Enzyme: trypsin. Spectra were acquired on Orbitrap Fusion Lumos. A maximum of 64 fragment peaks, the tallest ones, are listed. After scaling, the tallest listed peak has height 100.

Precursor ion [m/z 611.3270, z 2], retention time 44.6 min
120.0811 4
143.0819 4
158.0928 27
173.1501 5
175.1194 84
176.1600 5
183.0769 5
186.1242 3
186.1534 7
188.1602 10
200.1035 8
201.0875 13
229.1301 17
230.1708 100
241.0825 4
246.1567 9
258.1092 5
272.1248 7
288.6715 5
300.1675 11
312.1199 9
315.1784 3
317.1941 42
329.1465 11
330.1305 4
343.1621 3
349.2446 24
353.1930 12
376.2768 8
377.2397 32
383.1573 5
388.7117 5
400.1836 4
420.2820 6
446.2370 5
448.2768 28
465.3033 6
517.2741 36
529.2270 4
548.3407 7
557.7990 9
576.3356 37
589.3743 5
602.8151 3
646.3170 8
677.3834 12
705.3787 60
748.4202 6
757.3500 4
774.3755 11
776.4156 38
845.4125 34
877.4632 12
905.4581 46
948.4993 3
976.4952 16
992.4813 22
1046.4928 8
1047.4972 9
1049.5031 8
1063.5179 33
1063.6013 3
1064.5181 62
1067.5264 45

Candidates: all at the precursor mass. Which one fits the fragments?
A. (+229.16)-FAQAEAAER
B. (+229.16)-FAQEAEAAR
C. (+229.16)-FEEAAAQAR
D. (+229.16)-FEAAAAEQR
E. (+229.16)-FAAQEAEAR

B, peptide (+229.16)-FAQEAEAAR. Ion types: b and y; matched: 9 for A, 15 for B, 5 for C, 3 for D and 9 for E.

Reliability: firm
Peak identities: y1 at 175.1194 | y2 at 246.1567 | y3 at 317.1941 | y4 at 446.2370 | y5 at 517.2741 | y6 at 646.3170 | y7 at 774.3755 | y8 at 845.4125 | b1 at 377.2397 | b2 at 448.2768 | b3 at 576.3356 | b4 at 705.3787 | b5 at 776.4156 | b6 at 905.4581 | b7 at 976.4952 | y1-NH3 at 158.0928 | y2-NH3 at 229.1301 | y3-NH3 at 300.1675 | y7-NH3 at 757.3500 | a1 at 349.2446 | a2 at 420.2820 | a3 at 548.3407 | a4 at 677.3834 | a5 at 748.4202 | a6 at 877.4632 | a7 at 948.4993 | p-NH3++ at 602.8151 | internal AA at 143.0819 | internal EA-H2O at 183.0769 | internal AQ at 200.1035 | internal EA at 201.0875 | internal QE at 258.1092 | internal AEA at 272.1248 | internal EAE-H2O at 312.1199 | internal AQE at 329.1465 | internal EAE at 330.1305 | internal AEAA at 343.1621 | internal AQEA at 400.1836 | F immonium at 120.0811 | tag ion at 230.1708